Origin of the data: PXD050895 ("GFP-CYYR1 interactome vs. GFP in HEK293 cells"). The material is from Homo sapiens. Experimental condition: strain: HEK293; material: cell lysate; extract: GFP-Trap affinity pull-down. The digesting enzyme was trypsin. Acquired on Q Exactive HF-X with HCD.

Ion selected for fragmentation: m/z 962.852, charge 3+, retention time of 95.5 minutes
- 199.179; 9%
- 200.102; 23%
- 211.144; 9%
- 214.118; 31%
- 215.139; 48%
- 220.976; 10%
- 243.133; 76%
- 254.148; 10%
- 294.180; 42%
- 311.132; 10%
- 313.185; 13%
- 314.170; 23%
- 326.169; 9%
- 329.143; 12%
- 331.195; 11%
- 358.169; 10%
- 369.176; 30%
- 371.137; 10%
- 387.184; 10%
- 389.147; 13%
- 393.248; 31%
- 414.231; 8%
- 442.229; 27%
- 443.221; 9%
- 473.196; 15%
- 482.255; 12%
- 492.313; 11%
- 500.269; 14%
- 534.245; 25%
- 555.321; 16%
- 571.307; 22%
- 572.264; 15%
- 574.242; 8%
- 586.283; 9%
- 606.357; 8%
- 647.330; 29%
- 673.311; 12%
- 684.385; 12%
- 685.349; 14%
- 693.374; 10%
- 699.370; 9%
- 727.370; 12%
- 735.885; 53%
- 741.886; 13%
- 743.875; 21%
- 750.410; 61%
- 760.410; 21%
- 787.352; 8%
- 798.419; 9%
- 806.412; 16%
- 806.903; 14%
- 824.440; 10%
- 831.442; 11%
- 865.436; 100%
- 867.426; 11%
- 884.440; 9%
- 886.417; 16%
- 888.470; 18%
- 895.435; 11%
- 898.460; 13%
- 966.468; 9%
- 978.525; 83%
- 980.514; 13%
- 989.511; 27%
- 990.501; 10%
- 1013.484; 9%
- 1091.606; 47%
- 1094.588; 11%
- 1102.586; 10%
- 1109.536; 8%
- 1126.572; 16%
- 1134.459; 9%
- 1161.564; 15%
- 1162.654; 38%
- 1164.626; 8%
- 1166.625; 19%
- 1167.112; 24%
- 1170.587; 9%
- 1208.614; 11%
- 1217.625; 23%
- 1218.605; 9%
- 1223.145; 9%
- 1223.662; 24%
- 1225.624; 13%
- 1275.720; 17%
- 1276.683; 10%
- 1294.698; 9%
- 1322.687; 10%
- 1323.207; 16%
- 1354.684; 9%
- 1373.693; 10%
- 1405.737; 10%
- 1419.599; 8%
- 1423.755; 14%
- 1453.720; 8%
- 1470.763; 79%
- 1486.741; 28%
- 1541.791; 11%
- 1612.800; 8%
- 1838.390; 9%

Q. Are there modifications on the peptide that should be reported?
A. None to report.

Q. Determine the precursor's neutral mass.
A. 2885.534 Da. Working: subtract the proton mass 1.00728 from the m/z, then multiply by 3.

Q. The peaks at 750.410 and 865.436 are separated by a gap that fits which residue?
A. A gap of 115.026 fits aspartate (D), residue mass 115.027.

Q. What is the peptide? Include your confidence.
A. LEAQLTENNIVKEELALLDGSNVVFK, 99%

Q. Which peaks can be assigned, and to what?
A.
mz,ion
200.102,internal-AQ
214.118,internal-NV
215.139,a2
243.133,b2
294.180,y2
311.132,internal-EAQ-H2O
313.185,internal-AQL
314.170,b3
329.143,internal-EAQ
358.169,internal-GSNV
369.176,internal-KEE-H2O
387.184,internal-KEE
393.248,y3
414.231,a4
442.229,b4
492.313,y4
500.269,internal-KEEL
555.321,b5
606.357,y5
741.886,b13++
750.410,y7
806.412,b14++
831.442,y15++
865.436,y8
898.460,b16++
978.525,y9
1013.484,b9
1091.606,y10
1109.536,b10-NH3
1126.572,b10
1162.654,y11
1166.625,y21++
1208.614,b11-NH3
1223.145,y22++
1225.624,b11
1275.720,y12
1322.687,y24++

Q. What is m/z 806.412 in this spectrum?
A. The ion b14++ gives the peak at m/z 806.412; it corresponds to the first 14 residues (LEAQLTENNIVKEE), charge 2+.

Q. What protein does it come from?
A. Prefoldin subunit 6 (PFDN6, O15212), residues 33 to 58.

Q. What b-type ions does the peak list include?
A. b2, b3, b4, b5, b9, b10, b11, b13, b14 and b16.

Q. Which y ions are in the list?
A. y2, y3, y4, y5, y7, y8, y9, y10, y11, y12, y15, y21, y22 and y24.